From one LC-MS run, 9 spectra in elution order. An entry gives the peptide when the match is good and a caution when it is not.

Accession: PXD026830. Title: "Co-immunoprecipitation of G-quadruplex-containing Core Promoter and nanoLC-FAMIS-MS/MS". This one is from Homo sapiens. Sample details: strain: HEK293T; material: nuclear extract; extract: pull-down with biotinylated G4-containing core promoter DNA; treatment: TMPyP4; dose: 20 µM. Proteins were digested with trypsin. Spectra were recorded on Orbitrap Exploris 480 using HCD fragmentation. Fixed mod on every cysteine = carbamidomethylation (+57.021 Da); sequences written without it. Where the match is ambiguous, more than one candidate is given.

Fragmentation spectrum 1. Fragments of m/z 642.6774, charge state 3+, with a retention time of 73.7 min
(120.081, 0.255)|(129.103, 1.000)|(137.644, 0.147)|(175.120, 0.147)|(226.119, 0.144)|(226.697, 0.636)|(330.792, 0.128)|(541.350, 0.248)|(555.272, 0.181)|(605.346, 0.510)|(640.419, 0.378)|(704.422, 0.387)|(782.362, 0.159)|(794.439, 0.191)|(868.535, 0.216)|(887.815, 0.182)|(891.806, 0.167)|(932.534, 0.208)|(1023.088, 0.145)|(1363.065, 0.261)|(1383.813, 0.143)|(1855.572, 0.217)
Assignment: FKM[+15.9949]QSLDKDIVALM[+15.9949]VR 0.90
Formula: C84H144N22O25S2 | Order not fixed by the main ion series: F1-K8, A12-V15
Ions assigned:
175.120: y1
605.346: y5
704.422: y6
932.534: y8
555.272: b9^2+
541.350: y5-CH4SO
640.419: y6-CH4SO
868.535: y8-CH4SO
120.081: Imm-F

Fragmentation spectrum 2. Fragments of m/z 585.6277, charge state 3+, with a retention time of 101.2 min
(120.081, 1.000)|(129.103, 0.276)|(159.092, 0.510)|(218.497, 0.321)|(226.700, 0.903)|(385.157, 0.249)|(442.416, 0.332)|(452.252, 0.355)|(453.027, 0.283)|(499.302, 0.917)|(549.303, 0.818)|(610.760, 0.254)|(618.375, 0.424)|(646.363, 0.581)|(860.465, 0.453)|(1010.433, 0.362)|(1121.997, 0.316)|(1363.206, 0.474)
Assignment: RTIQFVDWCPTGFK 0.90
Formula: C81H119N21O21S | Order not fixed by the main ion series: R1-Q4, W8-C9, T11-K14
Ions assigned:
452.252: y4
549.303: y5
1010.433: y8
499.302: b4
646.363: b5
860.465: b7
129.103: y1-H2O
618.375: a5
120.081: Imm-F
159.092: Imm-W

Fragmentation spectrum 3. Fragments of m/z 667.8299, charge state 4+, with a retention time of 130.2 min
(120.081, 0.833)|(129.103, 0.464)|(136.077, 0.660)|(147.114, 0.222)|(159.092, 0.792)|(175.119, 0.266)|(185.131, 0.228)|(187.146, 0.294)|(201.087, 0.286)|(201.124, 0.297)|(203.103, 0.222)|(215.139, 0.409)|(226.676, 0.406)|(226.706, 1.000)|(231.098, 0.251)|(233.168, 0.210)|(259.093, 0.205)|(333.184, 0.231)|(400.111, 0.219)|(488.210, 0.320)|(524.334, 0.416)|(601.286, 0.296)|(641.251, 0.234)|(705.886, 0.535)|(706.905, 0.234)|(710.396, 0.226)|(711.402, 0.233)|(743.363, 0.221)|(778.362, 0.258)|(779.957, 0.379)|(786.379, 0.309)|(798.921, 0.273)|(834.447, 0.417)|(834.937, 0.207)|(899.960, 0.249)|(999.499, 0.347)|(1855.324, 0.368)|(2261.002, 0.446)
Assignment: TEEQIAAEEAWNETEKVWLVHR 0.90
Formula: C118H178N32O39 | Order not fixed by the main ion series: T1-E2, E3-Q4, N12-W18, L19-H21
Ions assigned:
175.119: y1
524.334: y4
705.886: y11^2+
798.921: y12^2+
834.447: y13^2+
231.098: b2
488.210: b4
601.286: b5
743.363: b7
203.103: a2
159.092: Imm-W

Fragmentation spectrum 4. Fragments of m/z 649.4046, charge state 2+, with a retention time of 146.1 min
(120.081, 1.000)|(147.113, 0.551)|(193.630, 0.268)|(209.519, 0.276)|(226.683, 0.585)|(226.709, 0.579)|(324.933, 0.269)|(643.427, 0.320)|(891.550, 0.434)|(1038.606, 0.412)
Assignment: RFLLLFTFLK 0.90
Formula: C67H104N14O12 | Order not fixed by the main ion series: R1-L5, F6-T7
Ions assigned:
147.113: y1
643.427: b5
891.550: b7
1038.606: b8
120.081: Imm-F

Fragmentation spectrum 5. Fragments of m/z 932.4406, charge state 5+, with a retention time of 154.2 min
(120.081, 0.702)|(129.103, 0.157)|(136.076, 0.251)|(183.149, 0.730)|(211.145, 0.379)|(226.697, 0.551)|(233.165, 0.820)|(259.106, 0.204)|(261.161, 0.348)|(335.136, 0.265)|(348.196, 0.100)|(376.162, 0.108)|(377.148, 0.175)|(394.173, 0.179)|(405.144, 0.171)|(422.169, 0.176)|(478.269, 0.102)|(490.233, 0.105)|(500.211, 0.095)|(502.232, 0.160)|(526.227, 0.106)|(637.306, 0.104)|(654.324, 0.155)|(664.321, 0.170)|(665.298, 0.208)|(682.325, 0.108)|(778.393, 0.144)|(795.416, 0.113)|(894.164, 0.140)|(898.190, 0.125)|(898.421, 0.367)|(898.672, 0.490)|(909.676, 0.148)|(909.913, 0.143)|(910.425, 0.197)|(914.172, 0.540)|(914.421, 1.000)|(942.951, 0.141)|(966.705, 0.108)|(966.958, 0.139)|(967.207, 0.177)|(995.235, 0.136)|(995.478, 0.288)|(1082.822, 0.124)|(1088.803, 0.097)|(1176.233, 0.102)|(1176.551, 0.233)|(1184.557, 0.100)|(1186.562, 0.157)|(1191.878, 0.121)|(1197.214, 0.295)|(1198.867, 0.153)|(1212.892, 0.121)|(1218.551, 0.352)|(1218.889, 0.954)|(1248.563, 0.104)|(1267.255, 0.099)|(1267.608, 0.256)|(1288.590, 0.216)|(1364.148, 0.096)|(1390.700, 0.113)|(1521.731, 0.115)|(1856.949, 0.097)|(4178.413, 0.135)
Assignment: FLSNGYIPIPGQQDKDNFQETM[+15.9949]EAM[+15.9949]HIMGFSHEEILSMLK 0.70 or FLSNGYIPIPGQQDKDNFQETM[+15.9949]EAMHIM[+15.9949]GFSHEEILSMLK 0.15
Same sequence; the site is what is uncertain.
Ions assigned under the best match:
478.269: y4
1390.700: y12
1521.731: y13
995.478: y17^2+
1248.563: y21^2+
1218.551: y31^3+
1288.590: y33^3+
261.161: b2
348.196: b3
682.325: b6
795.416: b7
129.103: y1-H2O
502.232: b5-NH3
664.321: b6-H2O
665.298: b6-NH3
233.165: a2
654.324: a6
259.106: SNG internal
335.136: NGY internal
377.148: DNF internal
422.169: SNGY internal
526.227: PGQQD internal
120.081: Imm-F
136.076: Imm-Y
1218.889: y31^3+ isotope

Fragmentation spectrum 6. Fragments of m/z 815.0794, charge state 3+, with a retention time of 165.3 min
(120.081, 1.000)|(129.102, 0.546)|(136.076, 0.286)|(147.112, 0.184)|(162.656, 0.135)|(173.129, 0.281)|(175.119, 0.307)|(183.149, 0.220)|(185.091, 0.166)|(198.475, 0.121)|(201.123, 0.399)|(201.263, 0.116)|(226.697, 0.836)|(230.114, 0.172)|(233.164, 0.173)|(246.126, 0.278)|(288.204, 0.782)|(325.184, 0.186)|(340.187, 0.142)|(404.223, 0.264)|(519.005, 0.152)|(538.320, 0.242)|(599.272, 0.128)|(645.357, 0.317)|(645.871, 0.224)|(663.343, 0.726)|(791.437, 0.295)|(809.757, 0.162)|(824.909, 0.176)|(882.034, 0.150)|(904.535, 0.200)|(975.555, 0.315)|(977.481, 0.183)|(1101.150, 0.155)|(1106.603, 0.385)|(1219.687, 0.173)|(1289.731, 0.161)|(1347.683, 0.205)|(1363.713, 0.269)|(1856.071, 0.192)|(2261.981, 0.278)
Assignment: QTLFEDSFQQIMALKPYDLR 0.99
Formula: C111H171N27O33S | Order not fixed by the main ion series: Q1-T2, L3-F4, E5-Q10, P16-D18
Ions assigned:
175.119: y1
288.204: y2
663.343: y5
791.437: y6
904.535: y7
975.555: y8
1106.603: y9
1219.687: y10
977.481: y16^2+
230.114: b2
325.184: b3-H2O
120.081: Imm-F
136.076: Imm-Y

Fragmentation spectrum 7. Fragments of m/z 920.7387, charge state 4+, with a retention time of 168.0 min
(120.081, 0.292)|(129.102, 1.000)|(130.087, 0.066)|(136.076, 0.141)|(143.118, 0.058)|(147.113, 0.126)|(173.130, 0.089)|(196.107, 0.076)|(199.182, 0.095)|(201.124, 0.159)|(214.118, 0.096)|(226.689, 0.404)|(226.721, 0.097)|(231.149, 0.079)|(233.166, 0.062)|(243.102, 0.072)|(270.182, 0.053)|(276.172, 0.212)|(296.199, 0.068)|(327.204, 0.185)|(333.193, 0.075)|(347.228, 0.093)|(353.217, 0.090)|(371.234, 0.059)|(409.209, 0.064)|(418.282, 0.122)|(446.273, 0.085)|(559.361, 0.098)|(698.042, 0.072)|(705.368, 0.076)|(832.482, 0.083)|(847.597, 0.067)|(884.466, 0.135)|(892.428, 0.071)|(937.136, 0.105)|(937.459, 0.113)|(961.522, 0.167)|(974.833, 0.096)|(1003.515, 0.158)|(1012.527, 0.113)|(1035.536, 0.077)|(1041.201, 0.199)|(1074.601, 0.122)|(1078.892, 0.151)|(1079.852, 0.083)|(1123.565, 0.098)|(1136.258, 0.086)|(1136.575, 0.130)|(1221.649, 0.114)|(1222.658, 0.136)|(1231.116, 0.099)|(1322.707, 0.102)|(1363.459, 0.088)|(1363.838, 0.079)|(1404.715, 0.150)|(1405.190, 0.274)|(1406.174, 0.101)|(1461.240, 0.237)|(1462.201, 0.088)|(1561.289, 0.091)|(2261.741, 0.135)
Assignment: FKGIISILDEECLRPGEATDLTFLEKLEDTVK 0.90
Formula: C164H267N39O54S | Order not fixed by the main ion series: F1-K2, S6-I7, L8-R14, P15-L21, K26-D29, T30-V31
Ions assigned:
147.113: y1
347.228: y3
832.482: y7
961.522: y8
1074.601: y9
1221.649: y10
1322.707: y11
1003.515: y18^2+
1461.240: y25^2+
1561.289: y27^2+
1041.201: y27^3+
1078.892: y28^3+
276.172: b2
333.193: b3
446.273: b4
559.361: b5
129.102: y1-H2O
130.087: y1-NH3
371.234: b7-H2O^2+
418.282: a4
120.081: Imm-F
1222.658: y10 isotope

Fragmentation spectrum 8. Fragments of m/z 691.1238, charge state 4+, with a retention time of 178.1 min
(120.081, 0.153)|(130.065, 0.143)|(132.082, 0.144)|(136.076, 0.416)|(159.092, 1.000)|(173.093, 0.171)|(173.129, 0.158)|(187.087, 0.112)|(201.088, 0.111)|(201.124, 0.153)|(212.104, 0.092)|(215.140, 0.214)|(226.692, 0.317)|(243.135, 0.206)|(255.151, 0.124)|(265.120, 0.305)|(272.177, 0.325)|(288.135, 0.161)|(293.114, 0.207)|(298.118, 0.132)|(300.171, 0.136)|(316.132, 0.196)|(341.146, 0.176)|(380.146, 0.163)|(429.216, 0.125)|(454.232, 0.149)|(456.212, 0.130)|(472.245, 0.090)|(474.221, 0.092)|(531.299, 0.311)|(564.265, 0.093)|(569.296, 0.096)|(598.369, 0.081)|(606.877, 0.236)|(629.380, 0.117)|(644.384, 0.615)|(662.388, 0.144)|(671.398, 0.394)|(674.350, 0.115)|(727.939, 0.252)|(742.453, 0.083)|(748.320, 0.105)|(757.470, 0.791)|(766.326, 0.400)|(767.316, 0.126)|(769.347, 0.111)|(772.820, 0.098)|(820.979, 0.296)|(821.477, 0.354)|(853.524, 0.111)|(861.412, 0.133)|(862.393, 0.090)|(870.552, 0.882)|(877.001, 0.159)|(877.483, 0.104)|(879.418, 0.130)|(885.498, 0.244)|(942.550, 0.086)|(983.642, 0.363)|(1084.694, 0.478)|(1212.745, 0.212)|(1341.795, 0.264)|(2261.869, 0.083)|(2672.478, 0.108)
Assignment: YESLASDLLEWIEQTIIILNNRK 0.99
Formula: C125H201N31O39 | Order not fixed by the main ion series: Y1-E2, L4-A5, S6-D7, N20-K23
Ions assigned:
531.299: y4
644.384: y5
757.470: y6
870.552: y7
983.642: y8
1084.694: y9
1212.745: y10
606.877: y10^2+
1341.795: y11
671.398: y11^2+
727.939: y12^2+
820.979: y13^2+
885.498: y14^2+
293.114: b2
380.146: b3
564.265: b5
766.326: b7
879.418: b8
853.524: y7-NH3
598.369: y10-NH3^2+
662.388: y11-H2O^2+
748.320: b7-H2O
265.120: a2
173.129: SL-CO internal
201.124: SL internal
215.140: TI internal
243.135: LE internal
272.177: WI-CO internal
288.135: EW-CO internal
298.118: EW-H2O internal
300.171: WI internal
316.132: EW internal
429.216: LEW internal
136.076: Imm-Y
159.092: Imm-W
821.477: y13^2+ isotope

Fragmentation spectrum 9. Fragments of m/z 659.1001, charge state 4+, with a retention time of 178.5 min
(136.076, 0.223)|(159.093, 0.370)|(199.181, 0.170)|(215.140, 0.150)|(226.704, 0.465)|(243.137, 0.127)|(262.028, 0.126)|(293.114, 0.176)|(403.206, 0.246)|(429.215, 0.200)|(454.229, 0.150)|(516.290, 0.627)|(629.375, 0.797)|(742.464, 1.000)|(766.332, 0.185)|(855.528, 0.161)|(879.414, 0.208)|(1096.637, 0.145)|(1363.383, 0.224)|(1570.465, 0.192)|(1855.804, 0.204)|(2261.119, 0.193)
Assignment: YESLASDLLEWIEQTIIILNNR 0.90
Formula: C119H189N29O38 | Order not fixed by the main ion series: Y1-E2, S3-D7, L9-I16, N20-R22
Ions assigned:
403.206: y3
516.290: y4
629.375: y5
742.464: y6
293.114: b2
766.332: b7
879.414: b8
215.140: TI internal
429.215: LEW internal
136.076: Imm-Y
159.093: Imm-W